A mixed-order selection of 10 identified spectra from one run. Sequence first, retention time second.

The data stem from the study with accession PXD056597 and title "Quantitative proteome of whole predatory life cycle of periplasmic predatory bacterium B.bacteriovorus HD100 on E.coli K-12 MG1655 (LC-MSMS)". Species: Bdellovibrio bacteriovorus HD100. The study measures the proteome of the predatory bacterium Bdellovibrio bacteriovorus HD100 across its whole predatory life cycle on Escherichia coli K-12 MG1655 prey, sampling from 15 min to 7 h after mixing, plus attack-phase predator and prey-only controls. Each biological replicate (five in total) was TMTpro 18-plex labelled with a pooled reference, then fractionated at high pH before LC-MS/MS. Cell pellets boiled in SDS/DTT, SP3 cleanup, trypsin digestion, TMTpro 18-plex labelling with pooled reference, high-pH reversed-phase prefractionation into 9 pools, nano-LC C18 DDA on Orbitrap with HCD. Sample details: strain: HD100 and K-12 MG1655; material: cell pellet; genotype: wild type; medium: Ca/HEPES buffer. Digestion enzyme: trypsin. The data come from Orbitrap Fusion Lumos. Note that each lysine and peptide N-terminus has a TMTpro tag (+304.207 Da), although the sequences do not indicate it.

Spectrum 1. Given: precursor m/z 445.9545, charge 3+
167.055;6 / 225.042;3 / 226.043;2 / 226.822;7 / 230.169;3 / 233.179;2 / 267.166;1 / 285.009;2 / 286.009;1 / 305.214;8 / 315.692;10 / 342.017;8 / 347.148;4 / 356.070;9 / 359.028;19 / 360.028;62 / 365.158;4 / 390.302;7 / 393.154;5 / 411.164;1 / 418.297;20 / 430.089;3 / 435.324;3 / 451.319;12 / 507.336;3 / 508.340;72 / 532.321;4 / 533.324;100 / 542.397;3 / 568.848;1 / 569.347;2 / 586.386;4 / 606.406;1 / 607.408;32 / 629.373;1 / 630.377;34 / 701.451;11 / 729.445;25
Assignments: y1 = 451.32 | y2 = 508.34 | y3 = 607.41 | b1 = 418.30 | b2 = 533.32 | b3 = 630.38 | b4 = 729.45 | a1 = 390.30 | a4 = 701.45 | tag ion = 305.21
Leading candidate: LDPVVGK
How sure: confident, 99%
RT: 61.4 min

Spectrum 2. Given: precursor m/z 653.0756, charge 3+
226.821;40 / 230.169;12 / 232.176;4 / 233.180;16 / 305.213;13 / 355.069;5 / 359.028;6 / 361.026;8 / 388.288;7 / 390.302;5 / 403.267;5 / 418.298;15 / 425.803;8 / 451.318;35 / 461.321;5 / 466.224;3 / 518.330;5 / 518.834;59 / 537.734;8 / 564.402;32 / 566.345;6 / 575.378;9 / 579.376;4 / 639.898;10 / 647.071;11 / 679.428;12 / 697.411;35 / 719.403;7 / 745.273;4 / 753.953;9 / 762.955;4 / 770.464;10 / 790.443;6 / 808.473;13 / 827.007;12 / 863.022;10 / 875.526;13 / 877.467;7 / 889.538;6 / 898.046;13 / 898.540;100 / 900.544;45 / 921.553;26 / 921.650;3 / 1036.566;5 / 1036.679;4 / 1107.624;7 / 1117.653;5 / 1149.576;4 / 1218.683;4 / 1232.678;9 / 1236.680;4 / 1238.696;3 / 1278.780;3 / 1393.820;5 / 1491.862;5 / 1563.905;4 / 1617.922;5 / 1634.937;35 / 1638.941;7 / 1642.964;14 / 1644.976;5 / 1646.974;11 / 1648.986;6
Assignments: y1 = 451.32 | y2 = 564.40 | y3 = 679.43 | y4 = 808.47 | y5 = 921.55 | y7 = 1107.62 | y8^2 = 770.46 | b1 = 418.30 | b2^2 = 425.80 | b3^2 = 461.32 | b4^2 = 518.83 | b5^2 = 575.38 | b6 = 1278.78 | b6^2 = 639.90 | b7 = 1393.82 | b7^2 = 697.41 | b8^2 = 753.95 | a1 = 390.30 | p-H2O^3 = 647.07 | tag ion = 305.21
Leading candidate: LKADIEDLK
How sure: confident, 99%
RT: 71.8 min

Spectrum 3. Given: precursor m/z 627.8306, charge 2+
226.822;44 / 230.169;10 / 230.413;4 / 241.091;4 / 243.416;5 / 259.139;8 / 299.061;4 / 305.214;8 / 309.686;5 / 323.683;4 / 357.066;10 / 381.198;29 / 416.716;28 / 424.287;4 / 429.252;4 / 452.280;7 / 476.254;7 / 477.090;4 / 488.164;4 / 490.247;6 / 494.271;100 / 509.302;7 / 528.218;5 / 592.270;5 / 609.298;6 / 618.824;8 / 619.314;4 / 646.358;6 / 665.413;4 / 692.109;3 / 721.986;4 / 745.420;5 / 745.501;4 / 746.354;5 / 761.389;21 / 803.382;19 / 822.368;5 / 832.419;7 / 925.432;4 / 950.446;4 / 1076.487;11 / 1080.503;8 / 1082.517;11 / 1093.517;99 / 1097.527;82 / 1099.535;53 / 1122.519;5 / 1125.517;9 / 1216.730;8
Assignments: y4 = 494.27 | y5 = 609.30 | y6 = 746.35 | y7 = 803.38 | b1 = 452.28 | b2 = 509.30 | b3 = 646.36 | b4 = 761.39 | b4^2 = 381.20 | b5 = 832.42 | b5^2 = 416.72 | b6^2 = 490.25 | y2-NH3 = 259.14 | y4-H2O = 476.25 | y5-NH3 = 592.27 | a1 = 424.29 | p-H2O^2 = 618.82 | p-NH3^2 = 619.31 | tag ion = 305.21
Leading candidate: FGHDAFTR
How sure: confident, 99%
RT: 47.1 min

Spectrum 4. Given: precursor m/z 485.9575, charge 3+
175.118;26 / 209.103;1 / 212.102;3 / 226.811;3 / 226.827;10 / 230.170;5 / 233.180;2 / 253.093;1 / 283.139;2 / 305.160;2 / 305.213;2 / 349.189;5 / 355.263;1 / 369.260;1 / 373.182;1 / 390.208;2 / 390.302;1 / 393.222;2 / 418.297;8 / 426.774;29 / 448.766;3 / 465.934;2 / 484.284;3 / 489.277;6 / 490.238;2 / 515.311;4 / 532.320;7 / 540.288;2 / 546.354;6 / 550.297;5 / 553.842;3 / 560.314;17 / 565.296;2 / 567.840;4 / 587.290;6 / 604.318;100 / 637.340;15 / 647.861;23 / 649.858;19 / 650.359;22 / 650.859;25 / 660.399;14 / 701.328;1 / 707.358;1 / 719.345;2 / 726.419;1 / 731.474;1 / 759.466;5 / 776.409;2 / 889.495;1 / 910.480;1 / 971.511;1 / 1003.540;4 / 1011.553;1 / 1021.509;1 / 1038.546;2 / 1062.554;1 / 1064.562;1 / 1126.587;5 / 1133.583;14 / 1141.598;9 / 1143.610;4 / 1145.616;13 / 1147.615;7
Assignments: y1 = 175.12 | y3 = 393.22 | y5 = 604.32 | y6 = 719.35 | b1^2 = 369.26 | b2^2 = 426.77 | b4^2 = 532.32 | b5^2 = 567.84 | y2-NH3 = 305.16 | y4-NH3 = 490.24 | y5-NH3 = 587.29 | y6-H2O = 701.33 | PNA internal = 283.14 | tag ion = 305.21
Leading candidate: KDPNAFR
How sure: confident, 98%
RT: 41.4 min

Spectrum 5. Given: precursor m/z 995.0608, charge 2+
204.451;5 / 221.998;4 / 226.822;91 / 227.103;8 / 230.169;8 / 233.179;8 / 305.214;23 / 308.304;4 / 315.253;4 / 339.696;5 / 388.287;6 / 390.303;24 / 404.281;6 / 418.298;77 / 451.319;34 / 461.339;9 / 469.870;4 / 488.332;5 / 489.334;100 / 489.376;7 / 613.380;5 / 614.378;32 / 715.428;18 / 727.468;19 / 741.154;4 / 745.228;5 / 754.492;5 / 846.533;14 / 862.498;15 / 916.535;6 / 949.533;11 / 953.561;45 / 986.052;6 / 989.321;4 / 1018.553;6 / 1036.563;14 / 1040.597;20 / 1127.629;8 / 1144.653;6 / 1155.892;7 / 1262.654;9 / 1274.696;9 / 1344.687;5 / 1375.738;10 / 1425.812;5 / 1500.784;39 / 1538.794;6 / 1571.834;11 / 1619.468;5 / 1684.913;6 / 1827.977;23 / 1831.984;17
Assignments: y1 = 451.32 | y2 = 614.38 | y3 = 727.47 | y5 = 953.56 | y6 = 1040.60 | y7 = 1127.63 | y8 = 1274.70 | y10 = 1500.78 | y11 = 1571.83 | b1 = 418.30 | b2 = 489.33 | b4 = 715.43 | b5 = 862.50 | b6 = 949.53 | b7 = 1036.56 | b9 = 1262.65 | b10 = 1375.74 | b11 = 1538.79 | b7-H2O = 1018.55 | a1 = 390.30 | a2 = 461.34 | p-H2O^2 = 986.05 | PE internal = 227.10 | tag ion = 305.21
Leading candidate: LAPEFSSPEIYK
How sure: confident, 99%
RT: 77.3 min

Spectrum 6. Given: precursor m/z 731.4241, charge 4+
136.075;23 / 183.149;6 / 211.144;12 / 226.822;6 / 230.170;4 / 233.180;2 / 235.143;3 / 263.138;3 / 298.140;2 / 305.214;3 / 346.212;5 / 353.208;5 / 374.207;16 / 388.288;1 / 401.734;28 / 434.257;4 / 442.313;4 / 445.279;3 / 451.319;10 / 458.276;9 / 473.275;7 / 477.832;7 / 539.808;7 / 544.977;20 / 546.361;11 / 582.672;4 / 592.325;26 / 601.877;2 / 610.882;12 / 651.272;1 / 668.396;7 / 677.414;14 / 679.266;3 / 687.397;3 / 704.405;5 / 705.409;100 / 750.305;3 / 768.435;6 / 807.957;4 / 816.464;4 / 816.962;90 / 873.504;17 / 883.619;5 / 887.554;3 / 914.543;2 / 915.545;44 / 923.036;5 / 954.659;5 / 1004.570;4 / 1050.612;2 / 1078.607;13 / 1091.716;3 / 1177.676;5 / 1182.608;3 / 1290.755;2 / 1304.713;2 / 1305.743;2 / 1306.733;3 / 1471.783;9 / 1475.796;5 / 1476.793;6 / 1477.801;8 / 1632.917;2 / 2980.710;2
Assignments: y1 = 451.32 | y2 = 883.62 | y2^2 = 442.31 | y3 = 954.66 | y3^2 = 477.83 | y4 = 1091.72 | y4^2 = 546.36 | y5^2 = 610.88 | y6^2 = 668.40 | y8^2 = 768.44 | y9 = 1632.92 | y9^2 = 816.96 | y9^3 = 544.98 | y10^2 = 873.50 | y10^3 = 582.67 | y11^2 = 923.04 | y12^2 = 1004.57 | b1 = 434.26 | b3 = 592.33 | b4 = 705.41 | b6 = 915.55 | b7 = 1078.61 | b8 = 1177.68 | b9 = 1290.76 | y5-H2O^2 = 601.88 | y9-H2O^2 = 807.96 | b4-H2O = 687.40 | a4 = 677.41 | a6 = 887.55 | a7 = 1050.61 | IP-CO internal = 183.15 | IP internal = 211.14 | YV-CO internal = 235.14 | YV internal = 263.14 | PAE internal = 298.14 | PLY internal = 374.21 | PLYV internal = 473.28 | PAEDEH internal = 679.27 | immonium Y = 136.08 | tag ion = 305.21
Leading candidate: ETGIPLYVLPAEDEHAKK
How sure: confident, 99%
RT: 72.9 min

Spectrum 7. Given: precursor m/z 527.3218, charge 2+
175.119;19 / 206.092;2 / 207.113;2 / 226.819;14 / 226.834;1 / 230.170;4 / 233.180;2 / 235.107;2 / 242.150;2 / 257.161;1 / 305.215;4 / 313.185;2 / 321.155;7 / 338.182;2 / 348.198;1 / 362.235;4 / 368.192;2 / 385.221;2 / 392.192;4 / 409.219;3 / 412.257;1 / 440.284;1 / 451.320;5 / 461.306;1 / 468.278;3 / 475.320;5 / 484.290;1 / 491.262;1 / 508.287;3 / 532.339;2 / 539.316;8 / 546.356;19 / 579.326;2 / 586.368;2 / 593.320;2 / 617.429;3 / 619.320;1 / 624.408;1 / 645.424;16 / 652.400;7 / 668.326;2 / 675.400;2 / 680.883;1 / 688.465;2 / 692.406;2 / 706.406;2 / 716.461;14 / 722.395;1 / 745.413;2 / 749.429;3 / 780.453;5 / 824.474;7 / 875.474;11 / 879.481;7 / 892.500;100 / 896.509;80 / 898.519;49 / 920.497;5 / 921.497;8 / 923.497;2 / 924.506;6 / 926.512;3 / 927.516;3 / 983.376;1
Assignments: y1 = 175.12 | y2 = 338.18 | y3 = 409.22 | y4 = 508.29 | y5 = 579.33 | y6 = 692.41 | b1 = 362.24 | b2 = 475.32 | b3 = 546.36 | b4 = 645.42 | b5 = 716.46 | y2-NH3 = 321.16 | y3-NH3 = 392.19 | y4-NH3 = 491.26 | a4 = 617.43 | a5 = 688.47 | AVA internal = 242.15 | tag ion = 305.22
Leading candidate: GLAVAYR
How sure: confident, 99%
RT: 51.0 min

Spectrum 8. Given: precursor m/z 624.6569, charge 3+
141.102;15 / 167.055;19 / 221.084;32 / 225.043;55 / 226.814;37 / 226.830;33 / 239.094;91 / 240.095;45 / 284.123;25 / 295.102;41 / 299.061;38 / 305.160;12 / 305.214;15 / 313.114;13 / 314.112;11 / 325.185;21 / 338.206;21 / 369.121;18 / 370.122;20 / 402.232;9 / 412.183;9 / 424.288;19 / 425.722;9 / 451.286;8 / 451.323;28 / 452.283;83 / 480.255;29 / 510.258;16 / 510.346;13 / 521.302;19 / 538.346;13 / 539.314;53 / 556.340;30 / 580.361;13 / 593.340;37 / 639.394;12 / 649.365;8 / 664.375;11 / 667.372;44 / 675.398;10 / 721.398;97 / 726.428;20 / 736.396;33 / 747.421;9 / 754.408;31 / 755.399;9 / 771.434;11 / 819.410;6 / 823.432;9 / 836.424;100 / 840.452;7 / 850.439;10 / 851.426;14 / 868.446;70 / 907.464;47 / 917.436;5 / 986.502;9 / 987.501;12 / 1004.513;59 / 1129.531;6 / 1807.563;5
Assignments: y4 = 480.26 | y5 = 593.34 | y6 = 664.38 | y7 = 721.40 | y8 = 836.42 | y9 = 907.46 | y10 = 1004.51 | b1 = 452.28 | b2 = 539.31 | b3 = 667.37 | b4 = 754.41 | b5 = 868.45 | y2-NH3 = 305.16 | y10-H2O = 986.50 | b2-H2O = 521.30 | b3-H2O = 649.37 | b4-H2O = 736.40 | b5-H2O = 850.44 | b5-NH3 = 851.43 | a1 = 424.29 | a5 = 840.45 | PAD internal = 284.12 | PADGA internal = 412.18 | tag ion = 305.21
Leading candidate: FSQSNPADGALSAFR
How sure: confident, 99%
RT: 72.1 min

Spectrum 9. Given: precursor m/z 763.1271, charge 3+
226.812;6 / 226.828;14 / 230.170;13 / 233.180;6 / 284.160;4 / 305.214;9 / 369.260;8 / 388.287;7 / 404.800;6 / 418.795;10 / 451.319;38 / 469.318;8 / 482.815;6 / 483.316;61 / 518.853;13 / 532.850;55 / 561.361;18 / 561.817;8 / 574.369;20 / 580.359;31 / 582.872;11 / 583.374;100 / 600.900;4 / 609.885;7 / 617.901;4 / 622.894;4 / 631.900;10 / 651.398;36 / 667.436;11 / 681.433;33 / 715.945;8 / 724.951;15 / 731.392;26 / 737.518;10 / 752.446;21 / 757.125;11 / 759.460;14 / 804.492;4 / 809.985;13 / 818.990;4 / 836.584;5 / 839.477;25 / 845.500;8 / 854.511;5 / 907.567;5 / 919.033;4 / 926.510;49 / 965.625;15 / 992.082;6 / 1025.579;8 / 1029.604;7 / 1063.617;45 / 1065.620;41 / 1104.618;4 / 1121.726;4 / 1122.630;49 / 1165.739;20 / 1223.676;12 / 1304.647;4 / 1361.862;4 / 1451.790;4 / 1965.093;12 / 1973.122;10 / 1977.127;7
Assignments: y1 = 451.32 | y2 = 580.36 | y3 = 651.40 | y4 = 752.45 | y5 = 839.48 | y6 = 926.51 | y7 = 1025.58 | y8 = 1122.63 | y8^2 = 561.82 | y9 = 1223.68 | y11 = 1451.79 | b1 = 737.52 | b1^2 = 369.26 | b2 = 836.58 | b2^2 = 418.80 | b3 = 965.63 | b3^2 = 483.32 | b4^2 = 532.85 | b5 = 1165.74 | b5^2 = 583.37 | b6^2 = 631.90 | b7 = 1361.86 | b7^2 = 681.43 | b8^2 = 724.95 | b10^2 = 818.99 | b11^2 = 854.51 | b12^2 = 919.03 | y8-H2O = 1104.62 | b5-H2O^2 = 574.37 | b6-H2O^2 = 622.89 | b8-H2O^2 = 715.95 | b9-H2O^2 = 759.46 | b10-H2O^2 = 809.99 | b11-H2O^2 = 845.50 | p-H2O^3 = 757.13 | PVS internal = 284.16 | tag ion = 305.21
Leading candidate: KVEVTPVSSTAEK
How sure: confident, 99%
RT: 53.2 min

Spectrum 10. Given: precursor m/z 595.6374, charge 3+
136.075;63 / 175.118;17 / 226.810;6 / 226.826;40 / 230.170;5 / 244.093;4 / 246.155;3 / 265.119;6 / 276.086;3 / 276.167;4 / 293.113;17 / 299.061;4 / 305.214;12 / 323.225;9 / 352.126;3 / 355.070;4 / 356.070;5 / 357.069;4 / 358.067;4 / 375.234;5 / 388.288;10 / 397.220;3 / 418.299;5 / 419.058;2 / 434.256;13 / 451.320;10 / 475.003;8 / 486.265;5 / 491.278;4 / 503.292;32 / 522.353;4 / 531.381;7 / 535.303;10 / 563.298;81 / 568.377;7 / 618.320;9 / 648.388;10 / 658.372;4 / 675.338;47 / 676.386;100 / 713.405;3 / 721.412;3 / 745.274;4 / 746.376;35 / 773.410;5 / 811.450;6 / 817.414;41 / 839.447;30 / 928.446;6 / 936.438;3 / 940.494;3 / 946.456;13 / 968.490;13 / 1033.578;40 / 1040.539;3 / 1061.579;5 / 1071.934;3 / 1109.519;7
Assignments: y1 = 175.12 | y3 = 375.23 | y4 = 503.29 | y5 = 618.32 | y6 = 675.34 | y7 = 746.38 | y8 = 817.41 | y9 = 946.46 | y10 = 1109.52 | b1 = 434.26 | b2 = 563.30 | b3 = 676.39 | b4 = 839.45 | b5 = 968.49 | y4-NH3 = 486.27 | y9-H2O = 928.45 | b3-H2O = 658.37 | a2 = 535.30 | a3 = 648.39 | a4 = 811.45 | a5 = 940.49 | DQ internal = 244.09 | YE-CO internal = 265.12 | YE internal = 293.11 | immonium Y = 136.08 | tag ion = 305.21
Leading candidate: EEIYEAAGDQTVR
How sure: confident, 99%
RT: 51.8 min